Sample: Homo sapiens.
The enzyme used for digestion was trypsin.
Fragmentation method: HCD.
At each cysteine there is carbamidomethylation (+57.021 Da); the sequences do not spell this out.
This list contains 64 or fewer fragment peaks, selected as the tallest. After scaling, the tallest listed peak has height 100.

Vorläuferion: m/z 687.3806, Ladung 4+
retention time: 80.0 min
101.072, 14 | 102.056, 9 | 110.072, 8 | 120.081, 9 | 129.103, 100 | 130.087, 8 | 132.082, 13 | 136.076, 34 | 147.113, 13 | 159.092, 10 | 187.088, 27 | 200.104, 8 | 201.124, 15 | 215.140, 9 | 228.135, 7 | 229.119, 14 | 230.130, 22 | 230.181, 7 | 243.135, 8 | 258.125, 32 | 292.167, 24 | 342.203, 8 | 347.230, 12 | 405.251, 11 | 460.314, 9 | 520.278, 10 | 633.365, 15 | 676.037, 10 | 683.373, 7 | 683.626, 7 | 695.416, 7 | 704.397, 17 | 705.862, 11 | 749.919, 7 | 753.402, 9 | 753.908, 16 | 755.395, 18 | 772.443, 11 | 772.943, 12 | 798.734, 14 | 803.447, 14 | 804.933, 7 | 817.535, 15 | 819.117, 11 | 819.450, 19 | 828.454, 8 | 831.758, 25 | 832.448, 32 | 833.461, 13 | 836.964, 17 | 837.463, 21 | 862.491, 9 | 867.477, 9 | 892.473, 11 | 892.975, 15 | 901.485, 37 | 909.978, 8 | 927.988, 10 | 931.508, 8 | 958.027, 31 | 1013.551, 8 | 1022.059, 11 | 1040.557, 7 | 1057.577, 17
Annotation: y1-H2O at 129.103, y15^2 at 901.485, imm. Y at 136.076, y16^2 at 958.027, b2 at 292.167, y14^2 13C at 837.463, y21^3 13C at 819.450, b6 at 704.397, y14^2 at 836.964, y18^2 at 1057.577, b5 at 633.365, y15-NH3^2 at 892.975, imm. Q at 101.072, y1 at 147.113, y13^2 13C at 772.943, y3 at 347.230, y21^3 at 819.117, y15-H2O^2 at 892.473, y17^2 at 1022.059, y13^2 at 772.443, b3 at 405.251, b4 at 520.278, imm. E at 102.056, y4 at 460.314, b22^3 at 867.477, y17-NH3^2 at 1013.551, y14-NH3^2 at 828.454, internal-LDI at 342.203, y1-NH3 at 130.087, y8 at 931.508
Plausible peptides:
  YKLDIAQLEENLKEKNDEILSLK [99%]
Modifications: none | Precursor error: +4.8 ppm | Backbone bonds with an ion: 13 of 22 | Protein: Hyaluronan mediated motility receptor (HMMR, O75330) | Taxon: Homo sapiens | Observed mass: 2745.493 Da | Stretches of unproven order: Y1-K2, N11-K15, N16-I19, S21-L22